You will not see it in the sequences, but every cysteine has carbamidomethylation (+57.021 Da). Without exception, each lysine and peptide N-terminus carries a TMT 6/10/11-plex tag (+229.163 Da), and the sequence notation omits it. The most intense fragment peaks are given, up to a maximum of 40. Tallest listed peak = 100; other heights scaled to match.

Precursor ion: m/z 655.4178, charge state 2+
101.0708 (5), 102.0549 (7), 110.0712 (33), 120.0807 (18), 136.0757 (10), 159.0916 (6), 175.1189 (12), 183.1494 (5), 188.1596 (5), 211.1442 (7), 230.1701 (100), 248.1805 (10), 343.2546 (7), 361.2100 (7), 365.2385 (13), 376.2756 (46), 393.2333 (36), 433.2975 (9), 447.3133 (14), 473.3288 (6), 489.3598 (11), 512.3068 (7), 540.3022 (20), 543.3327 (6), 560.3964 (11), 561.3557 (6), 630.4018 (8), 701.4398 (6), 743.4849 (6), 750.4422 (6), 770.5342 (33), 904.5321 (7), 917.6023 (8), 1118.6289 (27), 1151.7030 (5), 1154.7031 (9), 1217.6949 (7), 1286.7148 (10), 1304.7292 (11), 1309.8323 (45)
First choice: YFPLLAK, 98%
Mods: only the fixed ones
Formula: C60[13C]8H106N10[15N]2O13
Error: -0.1 ppm
Explained intensity: 61%
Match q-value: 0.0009
Organism: Homo sapiens
Peak assignments: 230.1701 = tag ion, 376.2756 = y1, 1309.8323 = precursor, 393.2333 = b1, 770.5342 = y5, 540.3022 = b2, 120.0807 = Imm-F, 447.3133 = y2, 365.2385 = a1, 560.3964 = y3, 136.0757 = Imm-Y, 917.6023 = y6, 512.3068 = a2, 750.4422 = b4

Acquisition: Derived from Homo sapiens. Recorded for this sample: material: esophageal biopsy; multiplexed: Barrett's esophagus, paired adjacent normal and non-Barrett's control biopsies. The digest was prepared with trypsin. Analysis was carried out on Q Exactive HF-X. Where isotope peaks gave a fragment's charge, it was converted to its singly charged m/z.